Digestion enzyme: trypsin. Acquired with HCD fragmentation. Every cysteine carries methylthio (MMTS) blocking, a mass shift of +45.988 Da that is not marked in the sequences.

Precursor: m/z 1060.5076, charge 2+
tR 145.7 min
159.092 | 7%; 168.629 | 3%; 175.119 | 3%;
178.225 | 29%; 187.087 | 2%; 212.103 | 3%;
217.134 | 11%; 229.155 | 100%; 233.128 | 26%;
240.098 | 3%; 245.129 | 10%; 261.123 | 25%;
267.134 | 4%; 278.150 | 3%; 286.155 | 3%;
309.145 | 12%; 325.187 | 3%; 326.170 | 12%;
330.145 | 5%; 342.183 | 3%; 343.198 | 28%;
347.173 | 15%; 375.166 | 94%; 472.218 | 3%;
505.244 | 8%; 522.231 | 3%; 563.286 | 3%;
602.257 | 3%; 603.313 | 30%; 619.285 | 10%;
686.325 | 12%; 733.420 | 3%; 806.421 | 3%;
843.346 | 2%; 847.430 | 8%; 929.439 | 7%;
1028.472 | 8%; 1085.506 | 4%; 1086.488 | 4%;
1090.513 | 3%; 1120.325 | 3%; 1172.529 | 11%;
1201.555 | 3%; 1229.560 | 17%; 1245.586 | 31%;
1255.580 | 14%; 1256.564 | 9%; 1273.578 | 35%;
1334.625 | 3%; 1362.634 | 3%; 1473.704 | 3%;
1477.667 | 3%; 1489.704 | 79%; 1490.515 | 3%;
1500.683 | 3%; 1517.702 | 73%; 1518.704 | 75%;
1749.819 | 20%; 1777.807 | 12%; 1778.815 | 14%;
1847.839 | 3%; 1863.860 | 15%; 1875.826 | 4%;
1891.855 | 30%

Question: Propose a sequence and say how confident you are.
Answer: VWEDRPSSAGSTPFPYNPL, probability 99%

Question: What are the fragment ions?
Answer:
- 229.155: y2+ +PL
- 343.198: y3+ +N
- 603.313: y5+ +PY
- 847.430: y7+ +PF
- 286.155: b2+ +VW
- 686.325: b5+ +EDR
- 1028.472: b9+
- 1085.506: b10+ +G
- 1172.529: b11+ +S
- 1273.578: b12+ +T
- 1517.702: b14+ +PF
- 1777.807: b16+ +PY
- 1891.855: b17+ +N
- 325.187: y3-H2O+
- 326.170: y3-NH3+
- 1255.580: b12-H2O+
- 1256.564: b12-NH3+
- 1500.683: b14-NH3+
- 1245.586: a12+
- 1489.704: a14+
- 1749.819: a16+
- 1863.860: a17+
- 212.103: int NP
- 217.134: int PF-CO
- 233.128: int PY-CO
- 245.129: int PF
- 261.123: int PY
- 342.183: int PFP
- 375.166: int PYN
- 472.218: int PYNP
- 505.244: int PFPY
- 522.231: int FPYN
- 619.285: int PFPYN
- 159.092: imm(W)
- 1518.704: b14+ isotope
- 1778.815: b16+ isotope

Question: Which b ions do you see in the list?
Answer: b2, b5, b9, b10, b11, b12, b14, b16 and b17.

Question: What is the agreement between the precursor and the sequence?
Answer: The error is -0.2 ppm, given a calculated m/z of 1060.5078.

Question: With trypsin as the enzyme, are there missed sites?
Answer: No, none.